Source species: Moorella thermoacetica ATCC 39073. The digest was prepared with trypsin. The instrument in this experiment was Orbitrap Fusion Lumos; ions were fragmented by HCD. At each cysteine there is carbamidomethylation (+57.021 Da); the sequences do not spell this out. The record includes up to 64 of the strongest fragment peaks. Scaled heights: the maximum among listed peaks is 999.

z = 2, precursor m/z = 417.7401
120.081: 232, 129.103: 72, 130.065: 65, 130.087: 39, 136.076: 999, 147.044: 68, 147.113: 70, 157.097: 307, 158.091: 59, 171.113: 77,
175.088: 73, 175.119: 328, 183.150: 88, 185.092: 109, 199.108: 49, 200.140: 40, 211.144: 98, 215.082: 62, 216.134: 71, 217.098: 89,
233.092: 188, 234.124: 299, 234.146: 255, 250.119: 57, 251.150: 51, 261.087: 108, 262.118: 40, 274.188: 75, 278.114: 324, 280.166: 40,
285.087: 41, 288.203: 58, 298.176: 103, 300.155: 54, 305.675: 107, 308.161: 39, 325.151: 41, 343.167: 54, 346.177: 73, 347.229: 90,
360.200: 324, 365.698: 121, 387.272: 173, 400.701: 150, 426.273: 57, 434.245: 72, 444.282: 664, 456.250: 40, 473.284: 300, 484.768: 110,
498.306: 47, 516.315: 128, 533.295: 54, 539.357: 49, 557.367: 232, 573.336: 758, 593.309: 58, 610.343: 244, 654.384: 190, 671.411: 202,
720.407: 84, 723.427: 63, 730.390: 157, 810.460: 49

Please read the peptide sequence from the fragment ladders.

With a charge of 2+, the precursor at m/z 417.7401 amounts to 833.466 Da as a neutral molecule.

y-ion ladder, read starting at the C-terminus, from H2O plus a proton (19.018):
y1 147.113: +128.095 = K
y2 234.146: +87.033 = S
y3 347.229: +113.083 = L/I
y4 444.282: +97.053 = P
y5 557.367: +113.085 = L/I
y6 671.411: +114.044 = N
Step from the final y ion to the whole peptide (MH+): 163.06 = Y

Answer: the peptide is YNLPLSK, with calculated mass 833.465 Da. The steps do not tell L from I, so the letters chosen there are not shown by the ladders.

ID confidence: 0.99
What each peak is: {"147.113": "y1", "234.146": "y2", "347.229": "y3", "444.282": "y4", "557.367": "y5", "671.411": "y6", "278.114": "b2", "129.103": "y1-H2O", "130.087": "y1-NH3", "216.134": "y2-H2O", "426.273": "y4-H2O", "539.357": "y5-H2O", "654.384": "y6-NH3", "261.087": "b2-NH3", "250.119": "a2", "280.166": "int. PLS-H2O", "298.176": "int. PLS", "136.076": "imm. Y"}
Apparently also in the isolation window: NFGELVR (2+), giving y1 175.119, b2 262.118, y2 274.188, y3 387.272, y4 516.315, y5 573.336, y6 720.407